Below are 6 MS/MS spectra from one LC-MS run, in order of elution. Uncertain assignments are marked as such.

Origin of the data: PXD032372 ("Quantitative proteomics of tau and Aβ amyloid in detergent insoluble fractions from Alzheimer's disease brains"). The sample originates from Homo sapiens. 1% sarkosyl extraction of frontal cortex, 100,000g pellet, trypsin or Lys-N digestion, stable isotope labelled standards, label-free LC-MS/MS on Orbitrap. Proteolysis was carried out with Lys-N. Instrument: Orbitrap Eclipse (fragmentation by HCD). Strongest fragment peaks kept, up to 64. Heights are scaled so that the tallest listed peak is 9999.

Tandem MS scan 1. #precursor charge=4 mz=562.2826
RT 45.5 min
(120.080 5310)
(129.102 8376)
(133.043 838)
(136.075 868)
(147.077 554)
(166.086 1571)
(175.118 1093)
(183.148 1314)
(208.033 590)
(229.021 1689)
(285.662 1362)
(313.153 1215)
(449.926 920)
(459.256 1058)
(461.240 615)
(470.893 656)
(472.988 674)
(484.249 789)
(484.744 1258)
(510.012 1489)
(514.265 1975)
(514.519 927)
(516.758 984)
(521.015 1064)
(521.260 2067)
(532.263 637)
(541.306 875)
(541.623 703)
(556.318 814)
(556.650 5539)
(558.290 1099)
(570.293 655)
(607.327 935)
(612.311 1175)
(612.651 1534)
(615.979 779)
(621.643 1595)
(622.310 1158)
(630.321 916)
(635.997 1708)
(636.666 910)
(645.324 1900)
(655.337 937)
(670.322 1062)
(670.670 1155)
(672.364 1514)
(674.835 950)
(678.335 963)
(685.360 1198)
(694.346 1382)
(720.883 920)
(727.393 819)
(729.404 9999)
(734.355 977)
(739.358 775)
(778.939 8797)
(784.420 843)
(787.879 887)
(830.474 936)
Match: KRLGC[+57.0215]GPEGERDIKEHAFF
Chance of being right: 90%
Could also be: none close
Chemical formula: C98H152N30O29S
Bond coverage: 8 of 18
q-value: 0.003
Neutral mass: 2245.101 Da
Peptide ends: one end was not made by the enzyme
Ions assigned:
120.080	imm F
521.260	y4
514.265	ERDI internal
645.324	b17³⁺
621.643	b16³⁺
166.086	y1
672.364	b6
694.346	b18³⁺
313.153	y2
612.311	b11-NH3²⁺
678.335	b12²⁺
674.835	y11²⁺
655.337	b6-NH3
787.879	y13²⁺
133.043	imm C(cam)
739.358	y12²⁺

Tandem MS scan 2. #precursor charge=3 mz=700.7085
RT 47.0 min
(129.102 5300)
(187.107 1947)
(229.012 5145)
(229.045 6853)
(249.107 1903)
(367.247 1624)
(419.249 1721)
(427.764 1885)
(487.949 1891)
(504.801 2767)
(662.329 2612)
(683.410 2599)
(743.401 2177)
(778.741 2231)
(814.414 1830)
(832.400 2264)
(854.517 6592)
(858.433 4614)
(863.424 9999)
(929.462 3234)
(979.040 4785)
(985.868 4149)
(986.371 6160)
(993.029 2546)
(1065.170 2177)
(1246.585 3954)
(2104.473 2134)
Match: KVRIQTQPGYAN[+0.9840]TLRDAAP
Chance of being right: 90%
Could also be: none close
Chemical formula: C91H150N28O29
Bond coverage: 7 of 18
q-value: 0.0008
Neutral mass: 2099.104 Da
Ions assigned:
854.517	b7
858.433	y8
1246.585	y12
929.462	y9
504.801	b9²⁺
993.029	b18²⁺
743.401	y7
187.107	y2
427.764	b7²⁺
419.249	b7-NH3²⁺
367.247	b3-NH3

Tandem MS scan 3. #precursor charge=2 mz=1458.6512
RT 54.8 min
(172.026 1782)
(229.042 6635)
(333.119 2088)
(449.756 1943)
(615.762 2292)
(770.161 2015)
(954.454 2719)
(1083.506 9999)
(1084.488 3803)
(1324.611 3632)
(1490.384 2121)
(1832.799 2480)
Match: KEAPAEGEAAEPGSPTAAEGEAASAASSTSSP as its M+1 isotope
Chance of being right: 60%
Could also be: another sequence or form - 40%
Neutral mass: 2915.288 Da (M+1 peak)
Ions assigned:
1083.506	b11
1324.611	b14
954.454	b10
1832.799	y21

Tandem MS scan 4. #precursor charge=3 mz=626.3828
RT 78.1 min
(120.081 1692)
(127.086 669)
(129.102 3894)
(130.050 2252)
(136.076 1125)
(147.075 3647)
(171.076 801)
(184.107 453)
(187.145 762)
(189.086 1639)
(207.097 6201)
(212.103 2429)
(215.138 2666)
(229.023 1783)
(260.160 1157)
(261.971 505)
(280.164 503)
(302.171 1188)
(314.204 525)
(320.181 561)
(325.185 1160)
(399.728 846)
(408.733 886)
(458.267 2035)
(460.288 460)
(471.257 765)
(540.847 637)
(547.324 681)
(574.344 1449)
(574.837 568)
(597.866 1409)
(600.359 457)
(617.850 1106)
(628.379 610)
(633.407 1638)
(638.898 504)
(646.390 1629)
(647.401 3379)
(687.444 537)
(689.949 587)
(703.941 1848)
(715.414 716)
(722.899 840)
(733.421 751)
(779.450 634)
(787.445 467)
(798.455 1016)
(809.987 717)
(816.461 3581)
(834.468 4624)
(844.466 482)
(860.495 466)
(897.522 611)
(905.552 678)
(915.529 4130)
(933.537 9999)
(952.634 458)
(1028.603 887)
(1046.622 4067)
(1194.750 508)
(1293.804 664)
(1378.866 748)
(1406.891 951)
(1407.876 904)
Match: KLLGRVTIAQGGVLPNIQ
Chance of being right: 90%
Could also be: none close
Chemical formula: C84H149N25O23
Bond coverage: 8 of 17
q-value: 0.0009
Neutral mass: 1876.127 Da
Peptide ends: one end was not made by the enzyme
Ions assigned:
147.075	y1
647.401	b13²⁺
130.050	y1-NH3
703.941	b14²⁺
597.866	b12²⁺
260.160	y2
1406.891	b14
471.257	y4
733.421	y14²⁺
1293.804	b13
540.847	b10²⁺
1194.750	b12
638.898	b13-NH3²⁺
952.634	b9

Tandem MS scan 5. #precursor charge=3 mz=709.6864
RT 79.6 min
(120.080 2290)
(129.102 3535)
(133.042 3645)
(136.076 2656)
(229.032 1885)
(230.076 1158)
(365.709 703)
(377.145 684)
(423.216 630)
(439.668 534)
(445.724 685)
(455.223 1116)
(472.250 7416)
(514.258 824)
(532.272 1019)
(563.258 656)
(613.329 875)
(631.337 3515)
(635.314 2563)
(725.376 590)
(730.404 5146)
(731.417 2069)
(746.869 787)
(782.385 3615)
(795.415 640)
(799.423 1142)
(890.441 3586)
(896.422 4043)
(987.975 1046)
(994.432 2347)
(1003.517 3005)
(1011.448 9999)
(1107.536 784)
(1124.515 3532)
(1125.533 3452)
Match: KSGTASVVC[+57.0215]LLN[+0.9840]NFYPREA
Chance of being right: 95%
Could also be: none close
Chemical formula: C93H147N25O30S
Bond coverage: 10 of 18
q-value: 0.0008
Neutral mass: 2126.037 Da
Ions assigned:
1011.448	y8
472.250	y4
730.404	b8
896.422	y7
133.042	imm C(cam)
782.385	y6
890.441	b9
1124.515	y9
631.337	b7
1003.517	b10
136.076	imm Y
635.314	y5
994.432	y8-NH3
120.080	imm F
230.076	N[+0.9840]N internal
455.223	y4-NH3
532.272	b6
613.329	b7-H2O
514.258	b6-H2O
746.869	b14²⁺
365.709	b8²⁺
445.724	b9²⁺
377.145	N[+0.9840]NF internal

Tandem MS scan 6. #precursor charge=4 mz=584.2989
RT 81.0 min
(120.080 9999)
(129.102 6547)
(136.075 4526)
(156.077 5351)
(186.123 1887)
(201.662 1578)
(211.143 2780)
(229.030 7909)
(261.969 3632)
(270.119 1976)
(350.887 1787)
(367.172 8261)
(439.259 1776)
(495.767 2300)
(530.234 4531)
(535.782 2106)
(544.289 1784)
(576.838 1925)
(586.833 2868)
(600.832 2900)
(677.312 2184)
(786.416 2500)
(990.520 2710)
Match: [+57.0215]-KKLGTEEFPLIDQTFYPNH
Chance of being right: 25%
Could also be: KK[+57.0215]LGTEEFPLIDQTFYPNH - 15%; KKLGTE[+57.0215]EFPLIDQTFYPNH - 10%; KKLGTEE[+57.0215]FPLIDQTFYPNH - 10%; another sequence or form - 40%
Neutral mass: 2333.166 Da
Ions assigned for the leading candidate:
120.080	imm F
367.172	y3
156.077	y1
530.234	y4
136.075	imm Y
600.832	b10²⁺
211.143	PL internal
990.520	b8
495.767	b8²⁺
677.312	y5
535.782	b9-NH3²⁺
270.119	y2
186.123	b1
544.289	b9²⁺